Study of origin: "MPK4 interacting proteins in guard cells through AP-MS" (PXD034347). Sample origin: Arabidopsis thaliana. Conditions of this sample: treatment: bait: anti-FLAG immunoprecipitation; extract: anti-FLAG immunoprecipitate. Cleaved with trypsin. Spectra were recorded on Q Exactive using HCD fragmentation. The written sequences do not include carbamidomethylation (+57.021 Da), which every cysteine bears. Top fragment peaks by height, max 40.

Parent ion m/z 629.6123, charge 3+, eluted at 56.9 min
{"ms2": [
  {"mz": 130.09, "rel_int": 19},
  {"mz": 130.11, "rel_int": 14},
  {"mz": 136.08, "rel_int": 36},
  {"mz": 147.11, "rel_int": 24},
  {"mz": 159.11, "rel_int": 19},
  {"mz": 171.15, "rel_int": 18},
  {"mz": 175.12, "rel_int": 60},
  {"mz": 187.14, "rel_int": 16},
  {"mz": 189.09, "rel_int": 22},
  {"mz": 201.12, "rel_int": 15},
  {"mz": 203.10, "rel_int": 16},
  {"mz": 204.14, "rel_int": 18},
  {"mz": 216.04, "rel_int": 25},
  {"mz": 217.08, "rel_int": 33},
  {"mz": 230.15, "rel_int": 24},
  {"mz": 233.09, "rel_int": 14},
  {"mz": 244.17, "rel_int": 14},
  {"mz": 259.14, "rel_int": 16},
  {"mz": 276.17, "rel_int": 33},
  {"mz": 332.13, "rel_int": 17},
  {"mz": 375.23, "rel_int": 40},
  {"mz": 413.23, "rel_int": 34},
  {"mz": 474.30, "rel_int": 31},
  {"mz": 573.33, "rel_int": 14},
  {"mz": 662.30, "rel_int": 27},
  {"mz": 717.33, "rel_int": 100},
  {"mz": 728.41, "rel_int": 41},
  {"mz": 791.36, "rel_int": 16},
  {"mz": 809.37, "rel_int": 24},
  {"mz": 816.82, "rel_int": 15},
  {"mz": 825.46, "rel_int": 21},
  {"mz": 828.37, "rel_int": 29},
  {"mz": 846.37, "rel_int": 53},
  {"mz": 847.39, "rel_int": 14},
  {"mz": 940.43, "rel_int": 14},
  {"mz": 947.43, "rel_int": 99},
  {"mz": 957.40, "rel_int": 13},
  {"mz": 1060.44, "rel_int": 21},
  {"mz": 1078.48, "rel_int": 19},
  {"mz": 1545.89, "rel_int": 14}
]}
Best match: TKSETDFMTEY[Phospho]VVTR
Probability correct: 99%
Theoretical neutral mass: 1885.8169 Da
Error: -1.0 ppm
Intensity explained: 67%
Bonds covered: 10 of 14
Measured neutral mass: 1885.815 Da
Order not shown by the fragments: T1-K2, S3-D6
Assigned peaks: 717.33 (y5), 947.43 (y7), 175.12 (y1), 846.37 (y6), 375.23 (y3), 136.08 (Y immonium), 217.08 (int SE), 276.17 (y2), 474.30 (y4), 828.37 (y6-H2O), 662.30 (b6), 216.04 (Y(ph) immonium), 809.37 (b7), 230.15 (b2), 189.09 (int SE-CO), 1060.44 (y8-H2O), 1078.48 (y8), 791.36 (b7-H2O), 259.14 (y2-NH3), 201.12 (int VT), 233.09 (int MT)